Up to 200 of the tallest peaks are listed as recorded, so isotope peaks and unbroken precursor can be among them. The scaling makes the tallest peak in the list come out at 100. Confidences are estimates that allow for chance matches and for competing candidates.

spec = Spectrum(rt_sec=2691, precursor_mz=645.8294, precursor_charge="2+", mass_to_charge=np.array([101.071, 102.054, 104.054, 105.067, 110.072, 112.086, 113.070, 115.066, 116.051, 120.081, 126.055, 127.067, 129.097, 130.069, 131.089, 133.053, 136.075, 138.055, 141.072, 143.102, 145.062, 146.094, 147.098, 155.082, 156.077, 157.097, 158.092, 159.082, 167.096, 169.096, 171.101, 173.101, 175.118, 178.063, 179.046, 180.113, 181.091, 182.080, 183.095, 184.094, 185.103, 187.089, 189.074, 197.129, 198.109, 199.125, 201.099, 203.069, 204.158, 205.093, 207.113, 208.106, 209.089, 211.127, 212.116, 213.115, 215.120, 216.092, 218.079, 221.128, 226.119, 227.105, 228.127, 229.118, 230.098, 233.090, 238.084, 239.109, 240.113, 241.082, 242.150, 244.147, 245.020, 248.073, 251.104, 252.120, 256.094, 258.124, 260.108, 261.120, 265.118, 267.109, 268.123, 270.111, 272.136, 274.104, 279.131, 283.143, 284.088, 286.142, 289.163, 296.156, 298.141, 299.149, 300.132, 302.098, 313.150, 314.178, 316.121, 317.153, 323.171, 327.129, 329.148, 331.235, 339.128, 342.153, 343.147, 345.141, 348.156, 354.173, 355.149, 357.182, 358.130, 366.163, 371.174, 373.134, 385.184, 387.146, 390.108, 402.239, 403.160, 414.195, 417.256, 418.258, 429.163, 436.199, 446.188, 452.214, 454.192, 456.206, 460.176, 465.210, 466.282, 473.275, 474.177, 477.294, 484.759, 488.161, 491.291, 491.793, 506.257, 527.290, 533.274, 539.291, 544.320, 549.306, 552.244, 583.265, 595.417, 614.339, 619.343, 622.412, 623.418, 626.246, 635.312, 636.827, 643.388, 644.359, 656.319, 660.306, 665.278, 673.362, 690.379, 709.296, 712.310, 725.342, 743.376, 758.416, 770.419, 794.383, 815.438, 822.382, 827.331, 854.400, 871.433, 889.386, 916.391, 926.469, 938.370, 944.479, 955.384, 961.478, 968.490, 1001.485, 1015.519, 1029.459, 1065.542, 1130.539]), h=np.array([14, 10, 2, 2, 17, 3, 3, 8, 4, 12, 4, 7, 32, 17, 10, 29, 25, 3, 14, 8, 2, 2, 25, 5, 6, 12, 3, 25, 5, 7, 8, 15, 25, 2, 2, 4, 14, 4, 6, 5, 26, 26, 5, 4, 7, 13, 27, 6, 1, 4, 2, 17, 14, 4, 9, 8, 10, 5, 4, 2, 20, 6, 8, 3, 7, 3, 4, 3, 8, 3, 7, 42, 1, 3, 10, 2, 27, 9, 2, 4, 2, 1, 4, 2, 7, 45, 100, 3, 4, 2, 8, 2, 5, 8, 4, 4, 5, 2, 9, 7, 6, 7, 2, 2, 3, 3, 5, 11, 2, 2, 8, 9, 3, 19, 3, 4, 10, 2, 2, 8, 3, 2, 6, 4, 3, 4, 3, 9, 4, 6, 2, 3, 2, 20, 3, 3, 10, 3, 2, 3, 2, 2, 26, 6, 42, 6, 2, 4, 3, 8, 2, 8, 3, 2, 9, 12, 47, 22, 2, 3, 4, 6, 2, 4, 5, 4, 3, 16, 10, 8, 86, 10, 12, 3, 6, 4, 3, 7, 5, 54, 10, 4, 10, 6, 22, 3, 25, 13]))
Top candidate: unidentified

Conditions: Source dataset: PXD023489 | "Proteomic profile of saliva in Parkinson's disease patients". In terms of species, the sample is from Homo sapiens. Conditions of this sample: material: saliva. Protease for the digest: trypsin. MS instrument: Q Exactive.